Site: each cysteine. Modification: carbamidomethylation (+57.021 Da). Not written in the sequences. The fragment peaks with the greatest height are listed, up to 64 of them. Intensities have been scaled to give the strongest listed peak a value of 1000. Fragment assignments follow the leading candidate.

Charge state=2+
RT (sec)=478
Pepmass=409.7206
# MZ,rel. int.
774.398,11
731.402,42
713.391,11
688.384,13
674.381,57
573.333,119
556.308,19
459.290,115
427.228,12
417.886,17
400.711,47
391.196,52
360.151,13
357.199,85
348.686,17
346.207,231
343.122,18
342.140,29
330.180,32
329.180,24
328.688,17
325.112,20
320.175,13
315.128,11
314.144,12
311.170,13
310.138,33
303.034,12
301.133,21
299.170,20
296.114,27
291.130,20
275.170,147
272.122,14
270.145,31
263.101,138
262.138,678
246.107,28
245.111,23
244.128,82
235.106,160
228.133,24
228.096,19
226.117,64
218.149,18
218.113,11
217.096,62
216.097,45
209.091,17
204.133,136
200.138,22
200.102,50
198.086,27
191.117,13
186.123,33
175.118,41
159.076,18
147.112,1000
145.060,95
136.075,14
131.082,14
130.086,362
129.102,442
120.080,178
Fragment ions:
m/z 147.11: y1 +K
m/z 204.13: y2 +G
m/z 275.17: y3 +A
m/z 346.21: y4 +A
m/z 459.29: y5 +I
m/z 573.33: y6 +N
m/z 674.38: y7 +T
m/z 731.40: y8 +G
m/z 145.06: b2 +SG
m/z 246.11: b3 +T
m/z 360.15: b4 +N
m/z 129.10: y1-H2O
m/z 130.09: y1-NH3
m/z 186.12: y2-H2O
m/z 329.18: y4-NH3
m/z 556.31: y6-NH3
m/z 328.69: y7-H2O 2+
m/z 713.39: y8-H2O
m/z 357.20: y8-H2O 2+
m/z 228.10: b3-H2O
m/z 342.14: b4-H2O
m/z 343.12: b4-NH3
m/z 218.11: a3
m/z 400.71: precursor-H2O 2+
m/z 131.08: int GT-CO
m/z 159.08: int GT
m/z 198.09: int TN-H2O
m/z 200.10: int AAG
m/z 200.14: int NI-CO
m/z 216.10: int TN
m/z 228.13: int NI
m/z 299.17: int NIA
Best match: SGTNIAAGK - 99%
Backbone bonds with an ion: 8 of 8
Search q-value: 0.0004
Measured neutral mass: 817.427 Da

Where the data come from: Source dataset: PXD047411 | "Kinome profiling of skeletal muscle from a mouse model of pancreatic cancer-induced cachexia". Sample organism: Mus musculus. Conditions of this sample: strain: C57BL/6J; material: quadriceps muscle; extract: multiplexed kinase inhibitor bead enrichment. The protein sample was treated with trypsin for digestion. Note that the data were acquired on Q Exactive HF with HCD fragmentation.